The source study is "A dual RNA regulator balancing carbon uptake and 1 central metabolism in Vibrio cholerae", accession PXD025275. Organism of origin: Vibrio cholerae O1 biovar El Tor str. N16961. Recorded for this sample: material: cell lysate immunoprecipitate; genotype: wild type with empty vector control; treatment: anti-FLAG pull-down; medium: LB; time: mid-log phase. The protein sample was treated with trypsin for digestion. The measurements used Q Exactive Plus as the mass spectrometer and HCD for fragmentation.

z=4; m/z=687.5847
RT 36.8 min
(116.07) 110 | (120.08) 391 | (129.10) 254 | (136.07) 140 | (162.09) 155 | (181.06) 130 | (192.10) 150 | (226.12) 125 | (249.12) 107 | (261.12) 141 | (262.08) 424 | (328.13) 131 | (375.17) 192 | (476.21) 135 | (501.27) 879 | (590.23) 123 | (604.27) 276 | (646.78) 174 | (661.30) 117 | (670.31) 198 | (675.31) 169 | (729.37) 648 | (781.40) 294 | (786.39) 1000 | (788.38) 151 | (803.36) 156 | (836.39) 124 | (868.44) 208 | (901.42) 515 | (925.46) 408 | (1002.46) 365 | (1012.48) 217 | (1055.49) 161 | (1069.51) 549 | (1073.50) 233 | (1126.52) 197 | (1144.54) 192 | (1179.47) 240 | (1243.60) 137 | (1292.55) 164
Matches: {"NM(ox)ITGAAQM(ox)DGGILVVAATDGPMPQTR": "99%"}
Modified residues: oxidation on M2 and oxidation on M9; Molecular formula: C113H191N33O40S3; Precursor error: +0.3 ppm; Explained intensity: 59%; Source protein: Elongation factor Tu-B (tufB, Q9KUZ6); Species: Vibrio cholerae; Observed mass: 2746.310 Da; Stretches of unproven order: N1-M2, G5-A6, M9-G12, L14-V15, P22-M23, P24-R27
Marked peaks:
(116.07) 110 <unknown> | (120.08) 391 <unknown> | (129.10) 254 <unknown> | (136.07) 140 <unknown> | (162.09) 155 <unknown> | (181.06) 130 <unknown> | (192.10) 150 <unknown> | (226.12) 125 <internal PQ> | (249.12) 107 <unknown> | (261.12) 141 <unknown> | (262.08) 424 <b2> | (328.13) 131 <unknown> | (375.17) 192 <b3> | (476.21) 135 <b4> | (501.27) 879 <y4> | (590.23) 123 <unknown> | (604.27) 276 <b6> | (646.78) 174 <unknown> | (661.30) 117 <unknown> | (670.31) 198 <unknown> | (675.31) 169 <b7> | (729.37) 648 <y6> | (781.40) 294 <unknown> | (786.39) 1000 <y7> | (788.38) 151 <unknown> | (803.36) 156 <b8> | (836.39) 124 <unknown> | (868.44) 208 <unknown> | (901.42) 515 <y8> | (925.46) 408 <unknown> | (1002.46) 365 <y9> | (1012.48) 217 <unknown> | (1055.49) 161 <y10-H2O> | (1069.51) 549 <unknown> | (1073.50) 233 <y10> | (1126.52) 197 <y11-H2O> | (1144.54) 192 <y11> | (1179.47) 240 <b12> | (1243.60) 137 <y12> | (1292.55) 164 <b13>